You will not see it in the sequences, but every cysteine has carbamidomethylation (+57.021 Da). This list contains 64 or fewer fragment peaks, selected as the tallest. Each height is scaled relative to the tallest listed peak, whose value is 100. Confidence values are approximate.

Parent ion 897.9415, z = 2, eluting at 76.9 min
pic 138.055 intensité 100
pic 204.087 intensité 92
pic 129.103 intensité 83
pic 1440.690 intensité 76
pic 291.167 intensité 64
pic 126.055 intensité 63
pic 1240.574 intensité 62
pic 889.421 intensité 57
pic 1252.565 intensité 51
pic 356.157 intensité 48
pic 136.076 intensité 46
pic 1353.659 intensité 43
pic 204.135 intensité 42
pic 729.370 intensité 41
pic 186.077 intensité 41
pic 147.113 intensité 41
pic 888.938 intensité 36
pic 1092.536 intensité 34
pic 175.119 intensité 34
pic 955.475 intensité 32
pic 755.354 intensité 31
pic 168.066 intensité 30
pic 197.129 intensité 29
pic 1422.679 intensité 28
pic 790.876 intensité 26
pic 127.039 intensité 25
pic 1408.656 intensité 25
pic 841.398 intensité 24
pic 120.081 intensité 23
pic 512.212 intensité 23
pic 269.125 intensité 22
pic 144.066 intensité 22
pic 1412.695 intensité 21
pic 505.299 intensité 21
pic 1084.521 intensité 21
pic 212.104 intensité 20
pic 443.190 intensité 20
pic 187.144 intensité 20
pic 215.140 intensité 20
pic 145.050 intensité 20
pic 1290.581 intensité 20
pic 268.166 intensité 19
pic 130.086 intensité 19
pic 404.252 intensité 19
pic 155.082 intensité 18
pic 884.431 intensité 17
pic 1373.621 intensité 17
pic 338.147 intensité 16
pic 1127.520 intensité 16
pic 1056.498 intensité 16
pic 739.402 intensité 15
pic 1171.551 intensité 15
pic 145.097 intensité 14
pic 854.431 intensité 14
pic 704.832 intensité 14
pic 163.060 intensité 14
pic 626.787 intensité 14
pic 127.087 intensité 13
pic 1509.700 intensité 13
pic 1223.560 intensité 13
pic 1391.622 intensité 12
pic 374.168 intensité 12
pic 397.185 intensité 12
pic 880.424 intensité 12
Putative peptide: ITATGVCHTDAYTLSGK (very strong, 99%)
Mods: only the fixed ones | Chemical formula: C76H123N21O27S | Theoretical neutral mass: 1793.8618 Da | Error: +3.7 ppm | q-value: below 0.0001
Annotation:
m/z 147.113: y1+
m/z 204.135: y2+
m/z 291.167: y3+
m/z 404.252: y4+
m/z 505.299: y5+
m/z 739.402: y7+
m/z 854.431: y8+
m/z 955.475: y9+
m/z 1092.536: y10+
m/z 1252.565: y11+
m/z 626.787: y11++
m/z 1408.656: y13+
m/z 704.832: y13++
m/z 1509.700: y14+
m/z 755.354: y14++
m/z 790.876: y15++
m/z 841.398: y16++
m/z 215.140: b2+
m/z 1127.520: b11+
m/z 1290.581: b12+
m/z 1391.622: b13+
m/z 129.103: y1-H2O+
m/z 130.086: y1-NH3+
m/z 197.129: b2-H2O+
m/z 268.166: b3-H2O+
m/z 1373.621: b13-H2O+
m/z 187.144: a2+
m/z 888.938: p-H2O++
m/z 889.421: p-NH3++
m/z 136.076: imm Y

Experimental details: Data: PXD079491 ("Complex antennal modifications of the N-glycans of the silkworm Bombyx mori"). Species sampled: Bombyx mori. Sample details: extract: HILIC glycopeptide enrichment, trypsin in-solution digest. Digestion: trypsin. Setup: Q Exactive HF, HCD.